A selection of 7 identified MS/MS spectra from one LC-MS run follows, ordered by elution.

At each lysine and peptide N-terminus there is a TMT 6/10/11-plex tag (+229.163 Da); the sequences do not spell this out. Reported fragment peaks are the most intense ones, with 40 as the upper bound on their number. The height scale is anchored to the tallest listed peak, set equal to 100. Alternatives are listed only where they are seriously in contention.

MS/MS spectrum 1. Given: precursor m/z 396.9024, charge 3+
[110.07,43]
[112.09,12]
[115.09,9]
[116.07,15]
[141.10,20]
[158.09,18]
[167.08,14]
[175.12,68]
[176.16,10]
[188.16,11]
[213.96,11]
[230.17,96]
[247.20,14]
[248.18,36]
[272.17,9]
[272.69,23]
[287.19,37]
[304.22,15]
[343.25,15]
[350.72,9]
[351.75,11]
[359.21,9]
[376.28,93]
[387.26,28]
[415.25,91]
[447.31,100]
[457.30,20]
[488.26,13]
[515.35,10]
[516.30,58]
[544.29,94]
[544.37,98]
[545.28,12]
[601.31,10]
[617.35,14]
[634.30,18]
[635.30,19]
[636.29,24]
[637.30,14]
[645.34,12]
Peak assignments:
  376.28 y1
  447.31 y2
  544.37 y3
  272.69 y3²⁺
  287.19 b1
  415.25 b2
  544.29 b3
  645.34 b4
  387.26 a2
  516.30 a3
  617.35 a4
  230.17 whole tag
Best match: GQETPAK
Estimated probability: 99%
Other possibilities: none
Elemental formula: C46[13C]8H91N11[15N]2O16 | Monoisotopic mass: 1187.6916 Da | Backbone bonds with an ion: 6 of 6

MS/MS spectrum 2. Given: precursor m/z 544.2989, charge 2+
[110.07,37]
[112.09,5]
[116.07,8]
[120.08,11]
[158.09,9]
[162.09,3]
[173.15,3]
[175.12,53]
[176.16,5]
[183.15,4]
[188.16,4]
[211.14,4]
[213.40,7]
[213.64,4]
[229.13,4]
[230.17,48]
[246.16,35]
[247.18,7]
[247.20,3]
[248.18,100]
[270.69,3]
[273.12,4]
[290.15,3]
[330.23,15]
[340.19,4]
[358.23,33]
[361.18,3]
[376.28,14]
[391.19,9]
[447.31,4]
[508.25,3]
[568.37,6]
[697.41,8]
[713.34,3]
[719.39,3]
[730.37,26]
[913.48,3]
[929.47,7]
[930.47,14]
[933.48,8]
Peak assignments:
  175.12 y1
  290.15 y2
  391.19 y3
  730.37 y6
  358.23 b1
  568.37 b3
  697.41 b4
  913.48 b6
  158.09 y1-NH3
  273.12 y2-NH3
  713.34 y6-NH3
  330.23 a1
  340.19 internal PIE
  112.09 immonium R-NH3
  230.17 whole tag
Best match: QPIETDR
Estimated probability: 99%
Other possibilities: none
Elemental formula: C43[13C]4H79N12[15N]O16 | Monoisotopic mass: 1086.5872 Da | Backbone bonds with an ion: 5 of 6

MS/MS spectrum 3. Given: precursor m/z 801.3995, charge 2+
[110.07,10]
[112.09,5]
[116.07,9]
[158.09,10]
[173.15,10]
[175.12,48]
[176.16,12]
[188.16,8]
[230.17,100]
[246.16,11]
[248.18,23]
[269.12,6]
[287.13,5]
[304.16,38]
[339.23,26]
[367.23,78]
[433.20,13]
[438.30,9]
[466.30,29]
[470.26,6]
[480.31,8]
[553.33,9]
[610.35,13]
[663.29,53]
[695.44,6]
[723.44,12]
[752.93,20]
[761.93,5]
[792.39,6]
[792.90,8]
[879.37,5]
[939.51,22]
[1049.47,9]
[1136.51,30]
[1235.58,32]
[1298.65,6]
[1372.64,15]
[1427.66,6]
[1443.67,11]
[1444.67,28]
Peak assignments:
  175.12 y1
  304.16 y2
  433.20 y3
  663.29 y5
  879.37 y7
  1049.47 y9
  1136.51 y10
  1235.58 y11
  367.23 b1
  466.30 b2
  553.33 b3
  610.35 b4
  723.44 b5
  939.51 b7
  470.26 b7²⁺
  1298.65 b10
  158.09 y1-NH3
  287.13 y2-NH3
  339.23 a1
  438.30 a2
  695.44 a5
  792.39 precursor-H2O²⁺
  792.90 precursor-NH3²⁺
  110.07 immonium H
  112.09 immonium R-NH3
  230.17 whole tag
Best match: HVSGITDTEEER
Estimated probability: 99%
Other possibilities: none
Elemental formula: C63[13C]4H109N18[15N]O26 | Monoisotopic mass: 1600.7896 Da | Backbone bonds with an ion: 9 of 11

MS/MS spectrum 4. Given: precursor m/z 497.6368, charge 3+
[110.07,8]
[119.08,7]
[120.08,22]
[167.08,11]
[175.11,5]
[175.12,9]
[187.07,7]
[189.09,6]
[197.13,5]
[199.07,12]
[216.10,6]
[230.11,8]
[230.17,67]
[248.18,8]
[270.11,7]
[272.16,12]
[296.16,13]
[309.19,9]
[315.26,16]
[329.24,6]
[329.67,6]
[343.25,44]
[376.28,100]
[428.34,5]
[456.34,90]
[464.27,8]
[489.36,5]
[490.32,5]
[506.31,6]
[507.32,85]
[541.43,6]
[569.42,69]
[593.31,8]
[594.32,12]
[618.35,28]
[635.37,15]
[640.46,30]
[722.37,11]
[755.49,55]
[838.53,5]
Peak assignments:
  376.28 y1
  507.32 y2
  635.37 y3
  343.25 b1
  456.34 b2
  569.42 b3
  640.46 b4
  755.49 b5
  618.35 y3-NH3
  838.53 b6-H2O
  315.26 a1
  428.34 a2
  541.43 a3
  187.07 internal AD
  230.11 internal TQ
  230.17 whole tag
Best match: ILIADTQMK
Estimated probability: 99%
Other possibilities: none
Elemental formula: C61[13C]8H121N13[15N]2O18S | Monoisotopic mass: 1489.8944 Da | Backbone bonds with an ion: 8 of 8

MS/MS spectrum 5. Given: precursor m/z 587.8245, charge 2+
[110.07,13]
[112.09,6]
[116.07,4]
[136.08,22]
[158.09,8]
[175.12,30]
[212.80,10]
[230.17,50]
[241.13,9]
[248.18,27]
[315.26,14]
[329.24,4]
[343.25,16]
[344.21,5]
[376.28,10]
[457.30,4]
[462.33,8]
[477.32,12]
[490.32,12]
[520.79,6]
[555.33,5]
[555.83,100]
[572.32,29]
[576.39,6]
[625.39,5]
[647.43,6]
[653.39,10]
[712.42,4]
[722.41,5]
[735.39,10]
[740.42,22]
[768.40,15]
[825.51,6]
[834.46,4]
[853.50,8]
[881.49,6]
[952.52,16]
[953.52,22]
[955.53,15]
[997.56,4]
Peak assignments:
  175.12 y1
  343.25 b1
  490.32 b2
  653.39 b3
  740.42 b4
  853.50 b5
  158.09 y1-NH3
  768.40 y6-CH4SO
  722.41 b4-H2O
  315.26 a1
  462.33 a2
  625.39 a3
  712.42 a4
  825.51 a5
  555.83 precursor-CH4SO²⁺
  112.09 immonium R-NH3
  136.08 immonium Y
  230.17 whole tag
Best match: IFYSLM[Oxidation]R
Estimated probability: 99%
Other possibilities: none
Elemental formula: C52[13C]4H88N11[15N]O13S | Monoisotopic mass: 1173.6419 Da | Backbone bonds with an ion: 6 of 6

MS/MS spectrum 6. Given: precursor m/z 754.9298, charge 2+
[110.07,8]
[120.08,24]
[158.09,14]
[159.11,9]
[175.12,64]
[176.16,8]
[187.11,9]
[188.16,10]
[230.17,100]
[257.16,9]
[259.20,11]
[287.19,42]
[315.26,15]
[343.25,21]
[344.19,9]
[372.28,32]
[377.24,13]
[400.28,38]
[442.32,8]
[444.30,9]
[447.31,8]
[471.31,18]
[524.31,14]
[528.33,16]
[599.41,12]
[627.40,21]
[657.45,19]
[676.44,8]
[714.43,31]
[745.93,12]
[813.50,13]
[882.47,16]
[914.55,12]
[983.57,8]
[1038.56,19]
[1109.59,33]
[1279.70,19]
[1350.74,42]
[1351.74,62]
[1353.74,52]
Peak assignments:
  175.12 y1
  882.47 y8
  1038.56 y10
  1109.59 y11
  287.19 b1
  400.28 b2
  471.31 b3
  528.33 b4
  627.40 b5
  714.43 b6
  813.50 b7
  914.55 b8
  158.09 y1-NH3
  257.16 y2-NH3
  344.19 y3-NH3
  983.57 b9-H2O
  259.20 a1
  372.28 a2
  599.41 a5
  745.93 precursor-H2O²⁺
  159.11 internal VS-CO
  187.11 internal VS
  120.08 immonium F
  230.17 whole tag
Best match: GIAGVSVTSFSVR
Estimated probability: 99%
Other possibilities: none
Elemental formula: C64[13C]4H114N17[15N]O20 | Monoisotopic mass: 1507.8561 Da | Backbone bonds with an ion: 9 of 12

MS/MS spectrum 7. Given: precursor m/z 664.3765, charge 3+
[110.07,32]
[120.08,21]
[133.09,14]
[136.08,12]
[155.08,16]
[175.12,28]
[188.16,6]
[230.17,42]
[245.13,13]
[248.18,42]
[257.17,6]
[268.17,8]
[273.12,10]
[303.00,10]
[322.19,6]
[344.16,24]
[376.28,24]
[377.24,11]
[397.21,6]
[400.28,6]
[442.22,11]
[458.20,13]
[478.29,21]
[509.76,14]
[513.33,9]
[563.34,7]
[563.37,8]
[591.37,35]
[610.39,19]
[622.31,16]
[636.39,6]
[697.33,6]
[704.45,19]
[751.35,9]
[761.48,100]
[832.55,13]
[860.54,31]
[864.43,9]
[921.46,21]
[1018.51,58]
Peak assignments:
  175.12 y1
  322.19 y2
  622.31 y4
  751.35 y5
  864.43 y6
  921.46 y7
  1018.51 y8
  509.76 y8²⁺
  377.24 b1
  478.29 b2
  591.37 b3
  704.45 b4
  761.48 b5
  860.54 b6
  442.22 y3-NH3
  563.37 a3
  832.55 a6
  155.08 internal PG
  268.17 internal LPG
  397.21 internal PGLE
  697.33 internal PGLEYH
  110.07 immonium H
  120.08 immonium F
  136.08 immonium Y
  230.17 whole tag
Best match: FTLLGVLPGLEYHFR
Estimated probability: 99%
Other possibilities: none
Elemental formula: C94[13C]4H148N21[15N]O22 | Monoisotopic mass: 1990.1243 Da | Backbone bonds with an ion: 13 of 14

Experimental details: Organism(s): Equus caballus. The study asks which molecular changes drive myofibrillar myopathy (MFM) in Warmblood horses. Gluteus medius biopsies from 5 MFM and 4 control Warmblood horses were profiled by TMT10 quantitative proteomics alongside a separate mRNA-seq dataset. The sample: strain: Warmblood; material: gluteus medius muscle; mixed groups: myofibrillar myopathy and control horses in one TMT10 set; extract: RIPA buffer protein extract, tryptic peptides. The proteins were cleaved with trypsin. Run on Q Exactive HF.